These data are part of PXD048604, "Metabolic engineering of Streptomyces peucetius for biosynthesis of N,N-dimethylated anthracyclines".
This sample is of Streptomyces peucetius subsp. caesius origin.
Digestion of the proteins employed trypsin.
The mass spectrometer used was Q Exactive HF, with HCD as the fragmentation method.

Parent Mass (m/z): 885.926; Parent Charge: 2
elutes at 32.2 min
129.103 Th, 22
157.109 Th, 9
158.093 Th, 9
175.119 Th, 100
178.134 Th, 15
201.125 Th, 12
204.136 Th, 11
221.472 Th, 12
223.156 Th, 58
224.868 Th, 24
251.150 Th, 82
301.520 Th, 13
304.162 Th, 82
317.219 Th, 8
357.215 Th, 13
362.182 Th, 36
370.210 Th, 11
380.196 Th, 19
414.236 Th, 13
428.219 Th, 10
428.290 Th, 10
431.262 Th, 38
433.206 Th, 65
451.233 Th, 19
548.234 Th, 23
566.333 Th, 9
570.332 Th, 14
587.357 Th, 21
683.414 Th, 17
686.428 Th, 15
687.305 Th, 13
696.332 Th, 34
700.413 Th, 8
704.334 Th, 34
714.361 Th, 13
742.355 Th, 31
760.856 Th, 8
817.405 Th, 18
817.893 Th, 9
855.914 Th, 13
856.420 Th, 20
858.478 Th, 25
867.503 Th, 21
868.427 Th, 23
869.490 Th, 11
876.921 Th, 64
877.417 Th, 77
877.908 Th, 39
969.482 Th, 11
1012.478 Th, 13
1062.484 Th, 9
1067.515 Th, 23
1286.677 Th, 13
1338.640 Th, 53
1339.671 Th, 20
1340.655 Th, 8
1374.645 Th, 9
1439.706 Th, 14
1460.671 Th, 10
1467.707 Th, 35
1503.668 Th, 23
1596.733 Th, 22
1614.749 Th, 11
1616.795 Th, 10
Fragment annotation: 157.109 -> y1-H2O, 158.093 -> y1-NH3, 175.119 -> y1, 223.156 -> a2, 251.150 -> b2, 304.162 -> y2, 362.182 -> b3-H2O, 380.196 -> b3, 433.206 -> y3, 451.233 -> b4, 548.234 -> y4, 687.305 -> y5-NH3, 696.332 -> y12^2, 704.334 -> y5, 714.361 -> a7, 742.355 -> b7, 760.856 -> y13^2, 817.405 -> y14^2, 876.921 -> p-H2O^2, 877.417 -> p-NH3^2, 1012.478 -> y8-NH3, 1067.515 -> b10, 1338.640 -> b12, 1374.645 -> y12-NH3, 1467.707 -> b13, 1503.668 -> y13-NH3, 1596.733 -> b14
Peptide matches: {"HLEASGFPIDRDEER": 0.99}
PTMs: none | Calculated mass: 1769.8333 Da | Matched intensity: 63% | Neutral mass: 1769.837 Da | Order taken from the database: S5-F7, P8-D10